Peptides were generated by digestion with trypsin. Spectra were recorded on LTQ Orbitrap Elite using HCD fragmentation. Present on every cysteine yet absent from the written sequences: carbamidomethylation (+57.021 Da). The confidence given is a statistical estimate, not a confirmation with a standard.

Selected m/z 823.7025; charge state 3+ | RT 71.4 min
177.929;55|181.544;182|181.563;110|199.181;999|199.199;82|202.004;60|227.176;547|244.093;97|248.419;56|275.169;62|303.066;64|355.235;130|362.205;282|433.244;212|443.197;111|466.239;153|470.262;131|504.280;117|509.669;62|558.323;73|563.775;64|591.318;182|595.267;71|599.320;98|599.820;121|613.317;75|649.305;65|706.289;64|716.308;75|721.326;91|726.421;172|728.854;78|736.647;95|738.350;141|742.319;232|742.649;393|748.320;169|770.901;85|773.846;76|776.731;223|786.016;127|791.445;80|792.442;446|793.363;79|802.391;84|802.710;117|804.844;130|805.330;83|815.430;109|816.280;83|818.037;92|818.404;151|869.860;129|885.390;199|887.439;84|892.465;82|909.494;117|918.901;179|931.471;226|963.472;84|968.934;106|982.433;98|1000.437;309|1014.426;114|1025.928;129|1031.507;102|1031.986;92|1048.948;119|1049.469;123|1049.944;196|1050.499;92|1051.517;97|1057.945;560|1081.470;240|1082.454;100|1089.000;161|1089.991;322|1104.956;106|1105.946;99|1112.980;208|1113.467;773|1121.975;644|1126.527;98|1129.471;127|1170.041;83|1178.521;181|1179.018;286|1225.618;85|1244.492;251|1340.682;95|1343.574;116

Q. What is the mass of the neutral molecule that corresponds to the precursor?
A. The calculation (m/z − 1.00728) × 3 returns 2468.086 Da.

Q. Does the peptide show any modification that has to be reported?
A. Yes, modified as follows: oxidation on M14 and oxidation on M15.

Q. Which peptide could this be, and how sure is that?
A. ILQDYVEHQVDDEM[Oxidation]M[Oxidation]SAASQK 99%

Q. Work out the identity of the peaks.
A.
* 199.181 = a2
* 1113.467 = y19-NH3++
* 1121.975 = y19++
* 1057.945 = y18++
* 227.176 = b2
* 1000.437 = y17++
* 1179.018 = y20++ M+1
* 362.205 = y3
* 1244.492 = y11
* 433.244 = y4
* 1112.980 = y19-H2O++
* 885.390 = y8
* 591.318 = y6
* 1178.521 = y20++
* 918.901 = y16++
* 748.320 = y19+++
* 738.350 = y7
* 470.262 = b4
* 804.844 = y14++
* 355.235 = b3
* 786.016 = y20+++
* 1129.471 = y10
* 1048.948 = y18-H2O++
* 504.280 = y5
* 1343.574 = y12
* 1014.426 = y9
* 443.197 = y8++
* 244.093 = internal QD
* 1340.682 = b11
* 818.037 = precursor-NH3+++
* 721.326 = y7-NH3
* 1225.618 = b10
* 613.317 = b10++
* 563.775 = b9++
* 275.169 = y2